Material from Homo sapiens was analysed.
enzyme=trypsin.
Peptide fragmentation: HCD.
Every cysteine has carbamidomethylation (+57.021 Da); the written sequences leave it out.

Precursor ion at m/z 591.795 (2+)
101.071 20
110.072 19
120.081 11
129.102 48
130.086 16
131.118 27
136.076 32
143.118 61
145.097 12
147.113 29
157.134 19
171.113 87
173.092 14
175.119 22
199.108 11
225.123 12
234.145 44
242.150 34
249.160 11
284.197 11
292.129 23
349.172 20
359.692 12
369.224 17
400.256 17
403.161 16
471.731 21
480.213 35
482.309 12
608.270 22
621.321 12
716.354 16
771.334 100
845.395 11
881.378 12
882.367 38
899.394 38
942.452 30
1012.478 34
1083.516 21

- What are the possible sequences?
  VALQYQMDSK 99%

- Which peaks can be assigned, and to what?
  [(101.071, "Imm-Q"), (129.102, "y1-H2O"), (130.086, "y1-NH3"), (136.076, "Imm-Y"), (143.118, "a2"), (147.113, "y1"), (171.113, "b2"), (234.145, "y2"), (242.150, "internal LQ"), (284.197, "b3"), (292.129, "internal QY"), (349.172, "y3"), (480.213, "y4"), (608.270, "y5"), (771.334, "y6"), (881.378, "y7-H2O"), (882.367, "y7-NH3"), (899.394, "y7"), (1012.478, "y8"), (1083.516, "y9")]

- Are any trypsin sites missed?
  None were missed.

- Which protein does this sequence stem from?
  Izumo sperm-egg fusion protein 2 (IZUMO2, Q6UXV1), residues 172 to 181.

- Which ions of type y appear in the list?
  y1, y2, y3, y4, y5, y6, y7, y8 and y9.